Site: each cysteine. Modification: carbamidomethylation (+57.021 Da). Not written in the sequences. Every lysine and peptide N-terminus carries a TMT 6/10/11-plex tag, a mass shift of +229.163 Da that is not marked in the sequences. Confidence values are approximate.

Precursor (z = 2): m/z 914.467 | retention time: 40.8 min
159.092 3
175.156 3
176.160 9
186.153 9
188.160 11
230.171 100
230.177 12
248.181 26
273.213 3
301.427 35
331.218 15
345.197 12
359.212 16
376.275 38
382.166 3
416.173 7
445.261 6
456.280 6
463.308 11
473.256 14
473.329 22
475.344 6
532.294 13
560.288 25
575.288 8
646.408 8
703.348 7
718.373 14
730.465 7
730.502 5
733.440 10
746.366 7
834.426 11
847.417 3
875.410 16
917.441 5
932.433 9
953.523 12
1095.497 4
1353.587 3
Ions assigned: y1 +K 376.275 | y2 +V 475.344 | y4 +GN 646.408 | y5 +S 733.440 | y7 +GY 953.523 | b1 +E 359.212 | b2 +N 473.256 | b3 +S 560.288 | b4 +W 746.366 | b5 +E 875.410 | b6 +G 932.433 | b7 +Y 1095.497 | b10 +SGN 1353.587 | a1 331.218 | a2 445.261 | a3 532.294 | a4 718.373 | a5 847.417 | imm. W 159.092 | tag ion 230.171
Suggested sequence: ENSWEGYSGNVK, probability 0.99
Chemical formula: C75[13C]8H124N18[15N]2O26; Theoretical neutral mass: 1826.9205 Da; Intensity explained: 60%; Backbone bonds with an ion: 10 of 11; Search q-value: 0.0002; Protein match: Protein phosphatase 1E (Ppm1e, Q80TL0); Protein positions: 720-731; Organism: Mus musculus; Order not fixed by the main ion series: G9-N10

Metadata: Organism(s): Mus musculus. Conditions of this sample: run type: fraction series; material: hippocampus; time: 12 months of age; extract: RIPA-insoluble fraction (8 M urea, 2% SDS); tmt mix: wild type and N40K transgenic; fraction: 36. Proteins were digested with trypsin. Data were collected with HCD fragmentation on Q Exactive HF.